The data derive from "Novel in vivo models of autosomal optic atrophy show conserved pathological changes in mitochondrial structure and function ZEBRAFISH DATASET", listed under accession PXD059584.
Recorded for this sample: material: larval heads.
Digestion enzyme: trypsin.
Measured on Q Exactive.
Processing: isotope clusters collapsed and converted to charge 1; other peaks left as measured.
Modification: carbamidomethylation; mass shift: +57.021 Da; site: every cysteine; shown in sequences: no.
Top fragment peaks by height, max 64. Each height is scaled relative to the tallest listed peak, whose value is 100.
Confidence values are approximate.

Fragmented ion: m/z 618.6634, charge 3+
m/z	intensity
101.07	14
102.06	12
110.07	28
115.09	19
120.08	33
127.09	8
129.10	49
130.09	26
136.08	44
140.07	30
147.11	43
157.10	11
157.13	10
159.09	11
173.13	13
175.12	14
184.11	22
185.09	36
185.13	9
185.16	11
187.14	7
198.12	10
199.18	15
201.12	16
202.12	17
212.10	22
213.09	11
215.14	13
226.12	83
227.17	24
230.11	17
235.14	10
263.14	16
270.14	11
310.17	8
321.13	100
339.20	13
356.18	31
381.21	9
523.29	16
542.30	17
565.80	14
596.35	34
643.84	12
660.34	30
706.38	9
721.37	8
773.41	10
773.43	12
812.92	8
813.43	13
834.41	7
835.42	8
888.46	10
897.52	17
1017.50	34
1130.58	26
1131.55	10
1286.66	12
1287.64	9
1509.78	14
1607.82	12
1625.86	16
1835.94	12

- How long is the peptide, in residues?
  Residues: 17.

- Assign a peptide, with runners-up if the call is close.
  QTPQIGVIEDLHAAAYK 99%

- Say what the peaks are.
  a1	101.07
Imm-E	102.06
Imm-H	110.07
y1-H2O	129.10
y1-NH3	130.09
Imm-Y	136.08
y1	147.11
a2	202.12
b2-H2O	212.10
b2-NH3	213.09
b2	230.11
y2	310.17
int(PQI)	339.20
y3	381.21
y5	523.29
y15+++	542.30
y10++	565.80
y12++	643.84
y6	660.34
b7-H2O	706.38
y7	773.43
y8	888.46
y9	1017.50
y10	1130.58
y12	1286.66